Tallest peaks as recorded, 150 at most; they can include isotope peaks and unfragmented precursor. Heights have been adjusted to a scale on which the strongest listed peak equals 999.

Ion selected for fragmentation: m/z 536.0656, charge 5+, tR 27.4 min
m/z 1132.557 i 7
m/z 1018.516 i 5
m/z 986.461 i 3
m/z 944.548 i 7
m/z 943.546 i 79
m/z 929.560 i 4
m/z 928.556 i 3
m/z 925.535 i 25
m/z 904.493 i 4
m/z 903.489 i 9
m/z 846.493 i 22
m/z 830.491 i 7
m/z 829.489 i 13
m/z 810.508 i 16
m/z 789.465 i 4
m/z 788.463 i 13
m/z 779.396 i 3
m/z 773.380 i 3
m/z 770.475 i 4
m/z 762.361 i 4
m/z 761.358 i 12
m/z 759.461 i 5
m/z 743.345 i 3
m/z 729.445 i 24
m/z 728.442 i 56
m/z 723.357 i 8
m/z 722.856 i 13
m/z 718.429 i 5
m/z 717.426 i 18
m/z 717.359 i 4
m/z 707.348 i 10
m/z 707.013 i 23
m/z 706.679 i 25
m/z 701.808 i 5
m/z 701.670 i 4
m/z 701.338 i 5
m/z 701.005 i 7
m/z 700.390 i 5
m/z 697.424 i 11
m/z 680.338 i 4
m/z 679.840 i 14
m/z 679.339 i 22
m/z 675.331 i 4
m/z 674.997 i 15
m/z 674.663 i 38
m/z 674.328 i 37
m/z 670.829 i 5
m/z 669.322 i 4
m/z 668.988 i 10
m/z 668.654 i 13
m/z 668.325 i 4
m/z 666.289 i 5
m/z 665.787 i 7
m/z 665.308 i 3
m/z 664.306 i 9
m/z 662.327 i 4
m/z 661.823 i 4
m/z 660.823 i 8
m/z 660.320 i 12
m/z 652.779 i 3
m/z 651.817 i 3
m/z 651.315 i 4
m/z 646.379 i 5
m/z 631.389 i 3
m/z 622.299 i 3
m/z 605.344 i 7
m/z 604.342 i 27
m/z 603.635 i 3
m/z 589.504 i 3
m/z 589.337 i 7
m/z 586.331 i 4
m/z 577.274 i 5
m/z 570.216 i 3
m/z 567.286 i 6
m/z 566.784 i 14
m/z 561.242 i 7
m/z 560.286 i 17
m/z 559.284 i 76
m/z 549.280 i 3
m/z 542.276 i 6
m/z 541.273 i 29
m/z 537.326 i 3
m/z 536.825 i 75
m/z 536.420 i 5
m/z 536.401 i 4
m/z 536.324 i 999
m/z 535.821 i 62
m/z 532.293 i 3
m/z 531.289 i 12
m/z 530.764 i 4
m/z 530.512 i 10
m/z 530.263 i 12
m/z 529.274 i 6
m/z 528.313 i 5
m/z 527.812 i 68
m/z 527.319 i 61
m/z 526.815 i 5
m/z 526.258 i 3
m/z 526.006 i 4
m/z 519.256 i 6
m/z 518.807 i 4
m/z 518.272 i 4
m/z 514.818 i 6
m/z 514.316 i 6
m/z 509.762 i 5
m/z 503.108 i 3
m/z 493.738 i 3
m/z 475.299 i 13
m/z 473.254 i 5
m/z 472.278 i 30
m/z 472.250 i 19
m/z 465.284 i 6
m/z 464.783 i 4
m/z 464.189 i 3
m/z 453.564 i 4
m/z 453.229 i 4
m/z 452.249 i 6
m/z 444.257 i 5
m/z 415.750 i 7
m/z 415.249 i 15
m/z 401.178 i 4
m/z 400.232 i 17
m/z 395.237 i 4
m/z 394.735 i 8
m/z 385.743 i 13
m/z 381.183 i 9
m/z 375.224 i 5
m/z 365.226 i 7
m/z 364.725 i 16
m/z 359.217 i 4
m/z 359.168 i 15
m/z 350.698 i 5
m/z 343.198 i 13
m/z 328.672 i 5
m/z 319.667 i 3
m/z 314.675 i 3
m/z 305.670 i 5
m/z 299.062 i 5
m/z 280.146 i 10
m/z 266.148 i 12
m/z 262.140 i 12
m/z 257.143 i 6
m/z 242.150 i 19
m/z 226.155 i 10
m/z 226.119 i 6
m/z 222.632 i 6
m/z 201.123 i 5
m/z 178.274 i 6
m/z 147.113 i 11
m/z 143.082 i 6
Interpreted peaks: 147.113 [y1 +K], 475.299 [y4 +TRA], 604.342 [y5 +E], 717.426 [y6 +L], 359.217 [y6(2+)], 788.463 [y7 +A], 394.735 [y7(2+)], 903.489 [y8 +D], 452.249 [y8(2+)], 1018.516 [y9 +D], 509.762 [y9(2+)], 1132.557 [y10 +N], 566.784 [y10(2+)], 679.339 [y12(2+) +PQ], 453.229 [y12(3+)], 722.856 [y13(2+) +S], 779.396 [y14(2+) +L], 603.635 [y16(3+) +NH], 674.328 [y18(3+) +PD], 706.679 [y19(3+) +P], 773.380 [y21(3+) +LS], 359.168 [b3 +SRD], 472.250 [b4 +L], 559.284 [b5 +S], 280.146 [b5(2+)], 328.672 [b6(2+) +P], 660.320 [b12(2+)], 201.123 [y2-NH3], 586.331 [y5-H2O], 622.299 [y11-NH3(2+)], 670.829 [y12-NH3(2+)], 541.273 [b5-H2O], 319.667 [b6-H2O(2+)], 651.315 [b12-H2O(2+)], 444.257 [a4], 531.289 [a5], 464.189 [int PDNH], 561.242 [int PPDNH], 570.216 [int PQNDD], 577.274 [int PDNHL], 664.306 [int PDNHLS], 395.237 [y7(2+) isotope], 453.564 [y12(3+) isotope], 473.254 [b4 isotope], 532.293 [a5 isotope], 542.276 [b5-H2O isotope], 560.286 [b5 isotope], 567.286 [y10(2+) isotope], 605.344 [y5 isotope], 651.817 [b12-H2O(2+) isotope], 660.823 [b12(2+) isotope], 665.308 [int PDNHLS isotope], 674.663 [y18(3+) isotope], 674.997 [y18(3+) 2nd isotope], 675.331 [y18(3+) 3rd isotope], 679.840 [y12(2+) isotope], 680.338 [y12(2+) 2nd isotope], 707.013 [y19(3+) isotope], 707.348 [y19(3+) 2nd isotope], 718.429 [y6 isotope], 723.357 [y13(2+) isotope], 789.465 [y7 isotope], 904.493 [y8 isotope]
Rank 1: SRDLSPPDNHLSPQNDDALETRAK
Confidence in the match: 99%
Could also be: none in contention
Calculated mass: 2675.2899 Da
Backbone bonds with an ion: 16 of 23
From protein: E3 ubiquitin-protein ligase TRIM37 (TRIM37, O94972)
Species: Homo sapiens
Stretches of unproven order: S1-D3, P7-D8, N9-H10, P13-Q14, T21-A23
Looks chimeric with: KPSLTAVIDK/2 at m/z 536.32, with 226.155 [b2], 262.140 [y2], 375.224 [y3], 527.319 [b5], 646.379 [y6], 697.424 [b7], 759.461 [y7], 810.508 [b8], 846.493 [y8], 925.535 [b9], 943.546 [y9]

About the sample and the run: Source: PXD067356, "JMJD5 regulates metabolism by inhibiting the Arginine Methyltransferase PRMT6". Organisms in this study: Homo sapiens and Mus musculus. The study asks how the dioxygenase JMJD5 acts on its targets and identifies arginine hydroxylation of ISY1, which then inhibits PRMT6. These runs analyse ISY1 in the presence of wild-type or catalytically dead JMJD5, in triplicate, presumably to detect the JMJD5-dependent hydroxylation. The sample: genotype: JMJD5 catalytically dead mutant. Proteolytic enzyme: trypsin. Fragment spectra were generated by HCD and measured on Orbitrap Fusion Lumos.